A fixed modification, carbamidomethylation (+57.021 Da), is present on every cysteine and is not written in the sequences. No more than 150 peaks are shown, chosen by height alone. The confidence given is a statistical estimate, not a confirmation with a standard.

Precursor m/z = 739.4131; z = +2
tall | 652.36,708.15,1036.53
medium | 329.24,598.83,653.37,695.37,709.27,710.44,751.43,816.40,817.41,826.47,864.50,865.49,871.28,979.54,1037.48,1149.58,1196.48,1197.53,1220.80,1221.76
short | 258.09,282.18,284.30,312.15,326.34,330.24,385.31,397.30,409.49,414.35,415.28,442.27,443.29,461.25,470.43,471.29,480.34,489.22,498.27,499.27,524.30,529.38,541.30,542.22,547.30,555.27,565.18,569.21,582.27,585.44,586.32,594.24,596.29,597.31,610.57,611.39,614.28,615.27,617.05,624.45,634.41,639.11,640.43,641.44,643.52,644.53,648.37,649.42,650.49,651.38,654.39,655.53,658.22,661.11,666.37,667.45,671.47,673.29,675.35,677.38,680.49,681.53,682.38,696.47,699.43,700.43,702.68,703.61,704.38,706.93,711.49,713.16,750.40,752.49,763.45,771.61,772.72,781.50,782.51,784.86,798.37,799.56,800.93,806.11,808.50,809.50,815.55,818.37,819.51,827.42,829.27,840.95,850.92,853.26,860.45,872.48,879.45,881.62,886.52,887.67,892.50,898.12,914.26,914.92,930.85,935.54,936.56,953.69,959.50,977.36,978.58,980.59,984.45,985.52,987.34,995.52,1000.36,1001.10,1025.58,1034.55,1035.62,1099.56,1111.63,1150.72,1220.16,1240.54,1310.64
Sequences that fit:
1) WAALGDLVPSAELK(+8), probability 99%
Explained intensity: 37%
Bond coverage: 9 of 13
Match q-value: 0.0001
Protein: TBC1 domain family member 2A (TBC1D2, Q9BYX2)
Location: 606-619
Species: Homo sapiens
Stretches of unproven order: W1-A2, S10-A11, E12-K14
Annotated peaks:
mz,ion
258.09,b2
329.24,b3
397.30,y3
442.27,b4
555.27,y5
586.32,a6
596.29,b6-H2O
614.28,b6
652.36,y6
653.37,y6 iso1
751.43,y7
752.49,y7 iso1
826.47,b8
827.42,b8 iso1
864.50,y8
865.49,y8 iso1
979.54,y9
980.59,y9 iso1
1036.53,y10
1037.48,y10 iso1
1149.58,y11
1150.72,y11 iso1
1220.80,y12
1221.76,y12 iso1

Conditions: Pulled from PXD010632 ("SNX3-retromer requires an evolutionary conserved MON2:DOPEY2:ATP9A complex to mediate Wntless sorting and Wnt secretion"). The sample material stems from Homo sapiens. Sample details: strain: RPE-1; material: cell lysate; extract: GFP nanotrap immunoprecipitation; silac channels: GFP (light), GFP-SNX3 (medium), GFP-SNX12 (heavy). Digestion: trypsin. These are CID spectra acquired on LTQ Orbitrap Velos. Fragment m/z values are accurate only to about 0.5.